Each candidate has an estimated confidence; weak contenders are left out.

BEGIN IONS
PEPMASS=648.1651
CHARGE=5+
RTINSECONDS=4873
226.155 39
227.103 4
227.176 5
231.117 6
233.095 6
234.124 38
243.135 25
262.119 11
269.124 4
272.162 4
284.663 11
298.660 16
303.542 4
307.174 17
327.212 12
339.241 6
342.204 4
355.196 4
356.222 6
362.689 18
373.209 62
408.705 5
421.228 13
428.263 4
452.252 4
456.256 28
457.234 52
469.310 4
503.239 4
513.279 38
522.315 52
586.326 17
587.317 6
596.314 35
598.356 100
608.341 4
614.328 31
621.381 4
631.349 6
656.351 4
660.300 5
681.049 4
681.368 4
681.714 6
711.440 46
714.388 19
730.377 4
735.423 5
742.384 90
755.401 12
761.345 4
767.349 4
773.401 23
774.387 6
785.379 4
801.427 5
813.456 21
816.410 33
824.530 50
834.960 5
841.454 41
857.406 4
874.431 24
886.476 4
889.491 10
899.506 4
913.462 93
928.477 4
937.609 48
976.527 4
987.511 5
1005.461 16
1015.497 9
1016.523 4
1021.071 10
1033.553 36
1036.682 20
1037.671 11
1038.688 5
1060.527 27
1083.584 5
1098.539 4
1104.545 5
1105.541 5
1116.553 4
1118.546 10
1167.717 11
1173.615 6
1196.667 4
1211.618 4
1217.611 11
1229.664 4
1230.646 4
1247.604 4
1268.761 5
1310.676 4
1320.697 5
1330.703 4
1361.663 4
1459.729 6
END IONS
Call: RVAEGTQVLELPFKGDDITMVLILPKPEK (high, 99%)
Modified residues: none
Chemical formula: C147H246N36O43S
Bond coverage: 19 of 28
Measured neutral mass: 3235.789 Da
Order taken from the database: R1-A3, L9-E10, P12-K14, P25-K26, P27-K29
Assigned peaks: 373.209 y(3), 598.356 y(5), 711.440 y(6), 356.222 y(6)++, 824.530 y(7), 937.609 y(8), 469.310 y(8)++, 1036.682 y(9), 1167.717 y(10), 1268.761 y(11), 834.960 y(15)++, 1021.071 y(18)++, 681.049 y(18)+++, 327.212 b(3), 456.256 b(4), 513.279 b(5), 614.328 b(6), 742.384 b(7), 841.454 b(8), 421.228 b(8)++, 1083.584 b(10), 1196.667 b(11), 813.456 b(15)++, 928.477 b(17)++, 355.196 y(3)-H2O, 596.314 b(6)-H2O, 298.660 b(6)-H2O++, 362.689 b(7)-H2O++, 976.527 b(18)-NH3++, 428.263 a(4), 714.388 a(7), 226.155 internal-PK, 227.103 internal-PE, 227.176 internal-LI, 231.117 internal-MV, 233.095 internal-TM, 243.135 internal-LE, 339.241 internal-LPK, 342.204 internal-VLE, 452.252 internal-PKPE, 660.300 internal-PFKGDD

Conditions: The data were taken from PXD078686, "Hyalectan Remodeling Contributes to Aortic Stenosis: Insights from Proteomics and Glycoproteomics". Taxonomy: Homo sapiens. The protease here was trypsin. The peptide ions were fragmented by HCD; the mass spectrometer was Q Exactive HF.